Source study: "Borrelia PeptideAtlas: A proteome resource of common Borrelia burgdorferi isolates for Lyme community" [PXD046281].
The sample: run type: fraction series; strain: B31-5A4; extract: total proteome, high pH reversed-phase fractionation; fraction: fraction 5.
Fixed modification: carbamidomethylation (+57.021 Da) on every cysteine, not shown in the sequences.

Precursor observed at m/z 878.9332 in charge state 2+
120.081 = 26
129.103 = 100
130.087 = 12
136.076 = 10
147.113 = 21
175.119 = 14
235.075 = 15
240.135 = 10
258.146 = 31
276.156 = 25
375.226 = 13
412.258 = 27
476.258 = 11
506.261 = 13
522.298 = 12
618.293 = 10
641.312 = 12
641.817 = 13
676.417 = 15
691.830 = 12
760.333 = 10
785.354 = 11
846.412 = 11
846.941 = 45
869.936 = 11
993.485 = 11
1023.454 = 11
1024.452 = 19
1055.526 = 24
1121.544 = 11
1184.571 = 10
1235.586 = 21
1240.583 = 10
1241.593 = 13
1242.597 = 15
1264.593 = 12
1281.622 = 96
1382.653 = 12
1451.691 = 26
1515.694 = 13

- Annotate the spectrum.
  129.10: y1-H2O | 1281.62: y11 | 846.94: precursor-CH4SO 2+ | 258.15: y2-H2O | 412.26: b4-CH4SO | 120.08: Imm-F | 1451.69: y13-CH4SO | 276.16: y2 | 1055.53: y9 | 147.11: y1 | 1235.59: b11 | 235.08: internal SM(+15.99) | 641.82: y11 2+ isotope | 375.23: y3 | 1515.69: y13 | 691.83: b12 2+ | 641.31: y11 2+ | 130.09: y1-NH3 | 1382.65: b12 | 522.30: y4 | 1264.59: y11-NH3 | 1121.54: b10 | 869.94: precursor-H2O 2+ | 993.49: b9 | 476.26: b4 | 846.41: b8 | 1184.57: y10 | 618.29: b11 2+

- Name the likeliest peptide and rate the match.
  KISM(+15.99)PEGSFQNFVEK
Match probability: 99%